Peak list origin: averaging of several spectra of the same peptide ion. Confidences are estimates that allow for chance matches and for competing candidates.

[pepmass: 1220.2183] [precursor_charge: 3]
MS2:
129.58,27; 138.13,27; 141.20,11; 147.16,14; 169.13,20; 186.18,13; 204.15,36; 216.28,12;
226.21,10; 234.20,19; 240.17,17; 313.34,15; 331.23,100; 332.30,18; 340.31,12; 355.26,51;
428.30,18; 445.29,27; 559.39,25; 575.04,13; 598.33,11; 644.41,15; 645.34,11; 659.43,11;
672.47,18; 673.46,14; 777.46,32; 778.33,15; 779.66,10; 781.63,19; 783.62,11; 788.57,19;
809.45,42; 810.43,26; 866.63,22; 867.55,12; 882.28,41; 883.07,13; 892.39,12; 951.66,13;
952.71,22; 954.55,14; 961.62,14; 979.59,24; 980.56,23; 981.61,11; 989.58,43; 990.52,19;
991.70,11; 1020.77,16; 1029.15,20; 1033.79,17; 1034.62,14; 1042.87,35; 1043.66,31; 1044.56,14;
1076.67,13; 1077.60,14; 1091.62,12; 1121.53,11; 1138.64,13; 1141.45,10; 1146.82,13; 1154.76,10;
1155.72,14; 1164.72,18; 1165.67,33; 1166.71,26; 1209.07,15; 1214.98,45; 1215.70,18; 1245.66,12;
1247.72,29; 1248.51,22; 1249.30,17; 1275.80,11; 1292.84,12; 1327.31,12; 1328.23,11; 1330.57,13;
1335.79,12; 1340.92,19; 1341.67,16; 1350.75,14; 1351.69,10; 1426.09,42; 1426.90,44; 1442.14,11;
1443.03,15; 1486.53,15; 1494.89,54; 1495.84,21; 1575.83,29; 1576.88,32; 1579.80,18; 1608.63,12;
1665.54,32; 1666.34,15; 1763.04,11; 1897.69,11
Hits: {"PAADFGIHGLWPNRDDGTYPQNC[+57.0215]SPDNAFNPSK": "secure, 99%"}
Matched intensity: 48%; Bonds covered: 20 of 32
Peak identities:
147.16,y1
234.20,y2
331.23,y3
445.29,y4
777.46,y7
892.39,y8
989.58,y9
1076.67,y10
1350.75,y12
1575.83,y14
788.57,y14++
1247.72,y22++
1340.92,y23++
1426.09,y25++
169.13,b2
240.17,b3
355.26,b4
559.39,b6
672.47,b7
809.45,b8
866.63,b9
979.59,b10
1165.67,b11
1763.04,b16
882.28,b16++
1042.87,b19++
1335.79,b24++
428.30,y4-NH3
1033.79,b19-H2O++
141.20,a2
644.41,a7
778.33,y7 13C
810.43,b8 13C
867.55,b9 13C
990.52,y9 13C
1166.71,b11 13C
1351.69,y12 13C
1576.88,y14 13C

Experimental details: The biological source of the sample is Zea mays. How were the ions fragmented? By HCD. The fragment scans are low resolution (about ±0.5 m/z).